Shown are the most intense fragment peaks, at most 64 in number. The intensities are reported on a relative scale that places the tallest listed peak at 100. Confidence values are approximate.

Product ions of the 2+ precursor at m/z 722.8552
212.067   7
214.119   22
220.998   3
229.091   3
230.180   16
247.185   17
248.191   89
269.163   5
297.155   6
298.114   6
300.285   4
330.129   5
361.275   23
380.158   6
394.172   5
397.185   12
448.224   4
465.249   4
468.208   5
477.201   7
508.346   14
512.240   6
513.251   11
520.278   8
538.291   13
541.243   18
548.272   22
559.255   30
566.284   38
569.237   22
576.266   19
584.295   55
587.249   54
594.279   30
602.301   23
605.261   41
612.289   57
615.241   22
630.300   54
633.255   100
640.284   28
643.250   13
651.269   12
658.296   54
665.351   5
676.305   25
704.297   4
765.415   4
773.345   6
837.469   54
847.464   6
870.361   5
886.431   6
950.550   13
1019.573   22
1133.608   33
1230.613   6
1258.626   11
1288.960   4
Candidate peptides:
1. VNNS[+79.9663]IDDVFLPK[+4.0251]: 99%
Mass error: +0.7 ppm
Backbone bonds with an ion: 6 of 11
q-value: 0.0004
Neutral mass: 1443.696 Da
Fragment matches:
212.067   7 = unknown
214.119   22 = b2+
220.998   3 = unknown
229.091   3 = unknown
230.180   16 = y2-H2O+
247.185   17 = unknown
248.191   89 = y2+
269.163   5 = unknown
297.155   6 = unknown
298.114   6 = unknown
300.285   4 = unknown
330.129   5 = internal-DDV
361.275   23 = y3+
380.158   6 = unknown
394.172   5 = unknown
397.185   12 = b4-H3PO4+
448.224   4 = unknown
465.249   4 = unknown
468.208   5 = unknown
477.201   7 = internal-DDVF
508.346   14 = y4+
512.240   6 = unknown
513.251   11 = unknown
520.278   8 = unknown
538.291   13 = unknown
541.243   18 = unknown
548.272   22 = unknown
559.255   30 = unknown
566.284   38 = unknown
569.237   22 = unknown
576.266   19 = unknown
584.295   55 = unknown
587.249   54 = unknown
594.279   30 = unknown
602.301   23 = unknown
605.261   41 = unknown
612.289   57 = unknown
615.241   22 = unknown
630.300   54 = unknown
633.255   100 = unknown
640.284   28 = unknown
643.250   13 = unknown
651.269   12 = unknown
658.296   54 = unknown
665.351   5 = unknown
676.305   25 = unknown
704.297   4 = unknown
765.415   4 = unknown
773.345   6 = unknown
837.469   54 = y7+
847.464   6 = unknown
870.361   5 = unknown
886.431   6 = unknown
950.550   13 = y8+
1019.573   22 = y9-H3PO4+
1133.608   33 = y10-H3PO4+
1230.613   6 = unknown
1258.626   11 = unknown
1288.960   4 = unknown

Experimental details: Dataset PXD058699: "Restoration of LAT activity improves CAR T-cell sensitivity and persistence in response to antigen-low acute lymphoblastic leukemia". Sample: Homo sapiens. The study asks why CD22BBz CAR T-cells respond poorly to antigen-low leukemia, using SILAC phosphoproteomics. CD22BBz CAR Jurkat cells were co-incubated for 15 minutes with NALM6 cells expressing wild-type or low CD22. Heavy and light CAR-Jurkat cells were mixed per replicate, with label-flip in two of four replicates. Digested with trypsin. Data were collected on Q Exactive HF-X. Multiply charged fragments may be listed at their singly charged m/z, since the data were charge-deconvoluted.